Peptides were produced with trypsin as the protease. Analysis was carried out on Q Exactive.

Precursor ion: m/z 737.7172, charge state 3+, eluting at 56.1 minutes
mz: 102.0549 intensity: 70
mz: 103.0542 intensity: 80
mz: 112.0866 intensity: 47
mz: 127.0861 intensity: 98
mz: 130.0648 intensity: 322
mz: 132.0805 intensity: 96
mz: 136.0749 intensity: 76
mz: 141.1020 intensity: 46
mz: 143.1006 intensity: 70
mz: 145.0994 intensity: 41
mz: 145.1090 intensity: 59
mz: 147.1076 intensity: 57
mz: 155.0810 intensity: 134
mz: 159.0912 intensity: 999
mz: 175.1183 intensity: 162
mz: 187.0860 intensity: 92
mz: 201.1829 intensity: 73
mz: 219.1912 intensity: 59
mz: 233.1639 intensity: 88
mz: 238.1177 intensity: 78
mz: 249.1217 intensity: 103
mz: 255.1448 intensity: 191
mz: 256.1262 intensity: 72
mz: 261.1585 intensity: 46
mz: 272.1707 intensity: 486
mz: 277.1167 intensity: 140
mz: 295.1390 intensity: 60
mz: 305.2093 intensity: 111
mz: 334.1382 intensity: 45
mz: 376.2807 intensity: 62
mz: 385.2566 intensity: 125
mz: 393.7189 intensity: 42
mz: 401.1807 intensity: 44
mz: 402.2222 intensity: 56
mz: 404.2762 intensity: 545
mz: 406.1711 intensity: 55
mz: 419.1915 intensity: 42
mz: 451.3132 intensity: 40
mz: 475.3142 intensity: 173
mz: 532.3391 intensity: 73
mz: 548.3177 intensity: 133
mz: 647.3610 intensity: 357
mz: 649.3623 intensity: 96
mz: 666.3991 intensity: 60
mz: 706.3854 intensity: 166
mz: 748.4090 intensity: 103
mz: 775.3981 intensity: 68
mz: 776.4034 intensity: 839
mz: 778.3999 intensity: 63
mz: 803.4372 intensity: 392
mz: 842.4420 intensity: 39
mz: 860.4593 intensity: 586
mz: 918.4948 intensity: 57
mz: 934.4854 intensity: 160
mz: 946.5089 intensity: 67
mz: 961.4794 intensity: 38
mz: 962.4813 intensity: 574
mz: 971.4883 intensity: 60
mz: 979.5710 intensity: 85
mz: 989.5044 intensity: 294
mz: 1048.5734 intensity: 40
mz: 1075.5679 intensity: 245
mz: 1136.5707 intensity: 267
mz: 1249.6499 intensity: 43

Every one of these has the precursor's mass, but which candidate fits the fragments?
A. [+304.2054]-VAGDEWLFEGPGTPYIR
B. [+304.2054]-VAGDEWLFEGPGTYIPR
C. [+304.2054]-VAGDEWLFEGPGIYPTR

[+304.2054]-VAGDEWLFEGPGTYIPR, labeled B. The b and y ions that match come to 17 for A, 19 for B and 16 for C.

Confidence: firm
Marked peaks: 102.05 = E immonium, 112.09 = R-17 immonium, 127.09 = internal GP-28, 136.07 = Y immonium, 155.08 = internal GP, 159.09 = W immonium, 175.12 = y1, 233.16 = internal LF-28, 238.12 = internal PGT-18, 249.12 = internal FE-28, 255.14 = y2-17, 256.13 = internal PGT, 261.16 = internal LF, 272.17 = y2, 277.12 = internal FE, 305.21 = tag ion, 334.14 = internal FEG, 376.28 = a1, 385.26 = y3, 402.22 = y7^2, 404.28 = b1, 419.19 = internal PGTY, 475.31 = b2, 532.34 = b3, 548.32 = y4, 647.36 = b4, 649.36 = y5, 706.39 = y6, 748.41 = a5, 776.40 = b5, 803.44 = y7, 842.44 = y8-18, 860.46 = y8, 934.49 = a6, 962.48 = b6, 971.49 = y9-18, 989.50 = y9, 1075.57 = b7, 1136.57 = y10, 1249.65 = y11